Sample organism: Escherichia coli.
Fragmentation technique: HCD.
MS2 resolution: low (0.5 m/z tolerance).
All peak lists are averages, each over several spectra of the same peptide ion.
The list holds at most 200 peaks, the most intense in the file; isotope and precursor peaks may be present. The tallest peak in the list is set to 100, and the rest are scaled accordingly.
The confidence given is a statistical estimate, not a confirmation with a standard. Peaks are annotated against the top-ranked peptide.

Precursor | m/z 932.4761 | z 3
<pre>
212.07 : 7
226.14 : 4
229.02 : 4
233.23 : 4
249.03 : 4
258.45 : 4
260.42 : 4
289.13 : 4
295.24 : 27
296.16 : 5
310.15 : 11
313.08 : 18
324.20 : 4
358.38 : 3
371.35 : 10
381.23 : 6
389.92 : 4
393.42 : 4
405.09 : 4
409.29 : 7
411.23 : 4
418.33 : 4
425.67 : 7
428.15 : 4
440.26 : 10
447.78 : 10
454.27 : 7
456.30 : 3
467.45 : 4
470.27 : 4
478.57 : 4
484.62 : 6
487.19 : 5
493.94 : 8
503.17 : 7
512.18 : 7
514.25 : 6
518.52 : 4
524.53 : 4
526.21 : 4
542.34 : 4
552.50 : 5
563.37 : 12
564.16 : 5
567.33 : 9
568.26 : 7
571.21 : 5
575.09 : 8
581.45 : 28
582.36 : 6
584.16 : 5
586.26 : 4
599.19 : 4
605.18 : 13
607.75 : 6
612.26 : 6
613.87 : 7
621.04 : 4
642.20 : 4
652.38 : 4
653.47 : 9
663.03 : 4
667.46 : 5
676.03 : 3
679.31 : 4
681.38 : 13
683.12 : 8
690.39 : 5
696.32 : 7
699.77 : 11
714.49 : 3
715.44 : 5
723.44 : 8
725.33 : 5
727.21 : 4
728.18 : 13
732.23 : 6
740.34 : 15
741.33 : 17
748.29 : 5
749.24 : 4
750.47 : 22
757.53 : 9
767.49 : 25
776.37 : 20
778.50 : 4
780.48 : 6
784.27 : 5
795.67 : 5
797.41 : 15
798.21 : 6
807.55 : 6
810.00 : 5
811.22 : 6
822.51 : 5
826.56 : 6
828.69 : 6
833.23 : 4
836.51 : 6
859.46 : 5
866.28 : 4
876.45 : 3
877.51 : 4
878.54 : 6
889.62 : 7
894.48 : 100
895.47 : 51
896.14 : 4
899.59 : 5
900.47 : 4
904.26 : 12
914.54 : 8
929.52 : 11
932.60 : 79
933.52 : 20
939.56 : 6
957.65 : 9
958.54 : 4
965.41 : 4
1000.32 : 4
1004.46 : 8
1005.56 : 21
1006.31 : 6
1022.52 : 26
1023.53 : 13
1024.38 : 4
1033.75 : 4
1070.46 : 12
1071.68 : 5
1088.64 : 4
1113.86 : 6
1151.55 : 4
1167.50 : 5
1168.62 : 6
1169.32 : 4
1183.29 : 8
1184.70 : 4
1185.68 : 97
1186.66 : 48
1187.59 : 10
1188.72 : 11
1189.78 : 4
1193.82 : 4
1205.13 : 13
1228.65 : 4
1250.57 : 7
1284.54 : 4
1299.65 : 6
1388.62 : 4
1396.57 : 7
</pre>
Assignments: 409.29 (y3), 696.32 (y6), 797.41 (y7), 894.48 (y8), 447.78 (y8²⁺), 1022.52 (y9), 757.53 (y13²⁺), 715.44 (b6), 957.65 (b8), 876.45 (y8-H2O), 1004.46 (y9-H2O), 1005.56 (y9-NH3), 939.56 (b8-H2O), 740.34 (b13-H2O²⁺), 1185.68 (b10 or y10), 895.47 (y8 M+1), 958.54 (b8 M+1), 1023.53 (y9 M+1)
Candidates:
1. YPLLLDELLDPNTLYQPTATDAYR | confident
Intensity explained: 29%
Bond coverage: 8 of 23
Species: Escherichia coli
Order not fixed by the main ion series: Y1-D6, E7-L8, L9-P11, N12-Y15, A19-D21, A22-R24